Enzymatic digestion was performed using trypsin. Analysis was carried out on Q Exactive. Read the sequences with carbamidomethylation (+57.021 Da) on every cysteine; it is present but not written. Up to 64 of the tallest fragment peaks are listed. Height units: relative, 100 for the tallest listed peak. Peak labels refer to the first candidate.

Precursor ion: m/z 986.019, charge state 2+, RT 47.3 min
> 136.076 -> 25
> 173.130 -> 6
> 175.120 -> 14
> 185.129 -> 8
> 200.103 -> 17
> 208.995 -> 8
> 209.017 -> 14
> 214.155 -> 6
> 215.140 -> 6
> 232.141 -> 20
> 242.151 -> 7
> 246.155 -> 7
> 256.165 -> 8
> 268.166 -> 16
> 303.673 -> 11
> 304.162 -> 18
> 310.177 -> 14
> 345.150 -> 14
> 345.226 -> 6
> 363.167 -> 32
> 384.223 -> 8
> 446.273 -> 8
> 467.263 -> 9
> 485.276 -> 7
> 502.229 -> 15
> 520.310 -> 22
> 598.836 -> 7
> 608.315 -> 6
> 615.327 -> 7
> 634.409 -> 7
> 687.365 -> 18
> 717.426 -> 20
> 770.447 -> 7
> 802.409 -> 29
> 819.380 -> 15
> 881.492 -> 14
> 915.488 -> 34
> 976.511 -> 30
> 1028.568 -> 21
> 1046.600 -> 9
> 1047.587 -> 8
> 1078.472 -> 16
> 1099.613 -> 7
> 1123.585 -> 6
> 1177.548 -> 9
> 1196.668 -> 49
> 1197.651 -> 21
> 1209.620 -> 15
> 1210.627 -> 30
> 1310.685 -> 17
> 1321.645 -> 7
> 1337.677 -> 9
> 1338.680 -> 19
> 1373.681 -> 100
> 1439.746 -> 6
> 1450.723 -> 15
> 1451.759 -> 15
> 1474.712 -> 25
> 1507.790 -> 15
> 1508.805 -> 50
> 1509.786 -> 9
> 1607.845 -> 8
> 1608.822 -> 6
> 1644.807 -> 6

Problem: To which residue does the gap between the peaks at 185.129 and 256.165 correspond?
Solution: The residue matching the gap of 71.036 is alanine (A), residue mass 71.037.

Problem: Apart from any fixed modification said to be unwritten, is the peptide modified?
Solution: No modification to report.

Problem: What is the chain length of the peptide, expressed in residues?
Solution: Number of residues: 19.

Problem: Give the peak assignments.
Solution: {"175.12": "y1", "304.16": "y2", "819.38": "y7", "1078.47": "y9", "1177.55": "y10", "1373.68": "y12", "1474.71": "y13", "1644.81": "y15", "185.13": "b2", "256.17": "b3", "384.22": "b5", "1439.75": "b15", "242.15": "internal-AGL"}

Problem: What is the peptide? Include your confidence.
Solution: ALAAGLTPVVCVGETLDER [secure]
Likely co-fragmented peptide: QAYVGLDSDRFGTLTLGR/2 at m/z 985.01, with b2 200.10, y2 232.14, y3 345.23, b3 363.17, y4 446.27, y7 717.43, y12 1337.68, y14 1507.79